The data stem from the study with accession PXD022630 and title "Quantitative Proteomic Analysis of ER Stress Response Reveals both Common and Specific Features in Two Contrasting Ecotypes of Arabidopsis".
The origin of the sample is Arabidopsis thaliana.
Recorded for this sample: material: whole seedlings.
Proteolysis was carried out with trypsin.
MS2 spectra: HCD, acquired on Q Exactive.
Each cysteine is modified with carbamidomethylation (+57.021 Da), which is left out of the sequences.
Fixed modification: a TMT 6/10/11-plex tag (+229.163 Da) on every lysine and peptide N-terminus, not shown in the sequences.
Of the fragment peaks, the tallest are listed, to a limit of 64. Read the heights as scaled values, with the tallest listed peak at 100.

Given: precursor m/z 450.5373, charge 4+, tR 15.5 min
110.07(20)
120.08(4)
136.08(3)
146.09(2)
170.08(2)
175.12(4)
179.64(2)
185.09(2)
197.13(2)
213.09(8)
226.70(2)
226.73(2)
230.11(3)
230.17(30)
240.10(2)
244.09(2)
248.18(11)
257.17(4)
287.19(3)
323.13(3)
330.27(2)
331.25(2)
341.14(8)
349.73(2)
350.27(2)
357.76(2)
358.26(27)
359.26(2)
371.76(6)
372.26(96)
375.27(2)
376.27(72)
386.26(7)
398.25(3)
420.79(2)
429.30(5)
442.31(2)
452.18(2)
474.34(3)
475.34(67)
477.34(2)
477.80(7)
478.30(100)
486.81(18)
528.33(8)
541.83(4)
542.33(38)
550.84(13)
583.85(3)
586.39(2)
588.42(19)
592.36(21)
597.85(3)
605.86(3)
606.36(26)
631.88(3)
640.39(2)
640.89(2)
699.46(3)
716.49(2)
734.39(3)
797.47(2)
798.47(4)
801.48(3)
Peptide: GVKPDQQLVK (confidence 99%)
Mods: only the fixed ones
Molecular formula: C73[13C]12H146N17[15N]3O21
Theoretical neutral mass: 1798.1285 Da
Bonds covered: 9 of 9
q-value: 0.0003
Precursor neutral mass: 1798.120 Da
Annotated peaks:
110.07(20) unassigned
120.08(4) unassigned
136.08(3) unassigned
146.09(2) unassigned
170.08(2) unassigned
175.12(4) unassigned
179.64(2) unassigned
185.09(2) PD-CO internal
197.13(2) unassigned
213.09(8) PD internal
226.70(2) unassigned
226.73(2) unassigned
230.11(3) unassigned
230.17(30) intact tag
240.10(2) unassigned
244.09(2) DQ internal
248.18(11) unassigned
257.17(4) unassigned
287.19(3) b1
323.13(3) unassigned
330.27(2) unassigned
331.25(2) unassigned
341.14(8) PDQ internal
349.73(2) unassigned
350.27(2) unassigned
357.76(2) unassigned
358.26(27) a2
359.26(2) unassigned
371.76(6) unassigned
372.26(96) b3++
375.27(2) unassigned
376.27(72) y1
386.26(7) b2
398.25(3) unassigned
420.79(2) b4++
429.30(5) unassigned
442.31(2) unassigned
452.18(2) unassigned
474.34(3) unassigned
475.34(67) y2
477.34(2) unassigned
477.80(7) unassigned
478.30(100) b5++
486.81(18) unassigned
528.33(8) unassigned
541.83(4) unassigned
542.33(38) b6++
550.84(13) unassigned
583.85(3) unassigned
586.39(2) unassigned
588.42(19) y3
592.36(21) unassigned
597.85(3) b7-NH3++
605.86(3) unassigned
606.36(26) b7++
631.88(3) unassigned
640.39(2) unassigned
640.89(2) unassigned
699.46(3) y4-NH3
716.49(2) y4
734.39(3) unassigned
797.47(2) unassigned
798.47(4) unassigned
801.48(3) unassigned